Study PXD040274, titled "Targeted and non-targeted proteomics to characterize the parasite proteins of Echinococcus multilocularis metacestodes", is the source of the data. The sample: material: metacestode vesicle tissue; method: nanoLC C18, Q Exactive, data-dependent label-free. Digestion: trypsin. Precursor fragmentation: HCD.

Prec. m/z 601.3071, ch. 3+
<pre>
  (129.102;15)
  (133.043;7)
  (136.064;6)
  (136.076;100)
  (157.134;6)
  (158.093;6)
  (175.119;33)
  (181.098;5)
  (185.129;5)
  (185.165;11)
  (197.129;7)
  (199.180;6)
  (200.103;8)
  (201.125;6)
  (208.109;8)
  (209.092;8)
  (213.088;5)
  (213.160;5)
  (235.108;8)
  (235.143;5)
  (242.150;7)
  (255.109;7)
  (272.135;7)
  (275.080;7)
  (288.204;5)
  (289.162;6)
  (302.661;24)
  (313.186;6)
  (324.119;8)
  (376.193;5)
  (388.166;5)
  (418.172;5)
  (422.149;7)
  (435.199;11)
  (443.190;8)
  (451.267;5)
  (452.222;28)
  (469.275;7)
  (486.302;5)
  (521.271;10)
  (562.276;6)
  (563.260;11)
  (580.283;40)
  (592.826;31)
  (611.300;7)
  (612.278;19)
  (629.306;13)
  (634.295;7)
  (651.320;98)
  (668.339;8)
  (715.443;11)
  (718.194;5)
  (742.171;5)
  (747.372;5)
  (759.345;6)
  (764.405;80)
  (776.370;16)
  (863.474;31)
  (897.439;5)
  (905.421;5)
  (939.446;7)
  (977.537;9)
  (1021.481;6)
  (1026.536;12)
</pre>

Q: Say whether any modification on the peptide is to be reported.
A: Yes. To report: carbamidomethylation on C5.

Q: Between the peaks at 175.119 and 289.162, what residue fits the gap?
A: The observed gap, 114.043, agrees with the residue mass of asparagine (N), 114.043.

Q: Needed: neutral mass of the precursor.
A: Taking the proton mass 1.00728 off the m/z and then multiplying by 3 gives 1800.899 Da.

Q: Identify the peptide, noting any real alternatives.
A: QLLNC(cam)FYVIAQYNR [confident]

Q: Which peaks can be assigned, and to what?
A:
175.119,y(1)
289.162,y(2)
452.222,y(3)
580.283,y(4)
651.320,y(5)
764.405,y(6)
863.474,y(7)
1026.536,y(8)
242.150,b(2)
469.275,b(4)
629.306,b(5)
776.370,b(6)
939.446,b(7)
158.093,y(1)-NH3
272.135,y(2)-NH3
435.199,y(3)-NH3
562.276,y(4)-H2O
563.260,y(4)-NH3
634.295,y(5)-NH3
747.372,y(6)-NH3
451.267,b(4)-H2O
611.300,b(5)-H2O
612.278,b(5)-NH3
759.345,b(6)-NH3
1021.481,b(8)-NH3
157.134,internal-IA-CO
185.129,internal-IA
185.165,internal-VI-CO
200.103,internal-AQ
213.160,internal-VI
275.080,internal-NC(cam)
313.186,internal-IAQ
388.166,internal-LNC(cam)
422.149,internal-NC(cam)F
133.043,Imm-C(cam)
136.076,Imm-Y

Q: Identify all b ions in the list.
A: b2, b4, b5, b6 and b7.

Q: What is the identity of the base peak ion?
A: The peak at m/z 136.076 comes from Imm-Y, that is, the immonium ion of tyrosine.

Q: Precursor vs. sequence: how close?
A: Error in ppm: +0.7 (calculated m/z 601.3067).

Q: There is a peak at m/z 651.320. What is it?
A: The ion observed at m/z 651.320 is y(5). It represents the last 5 residues (AQYNR), charge 1+.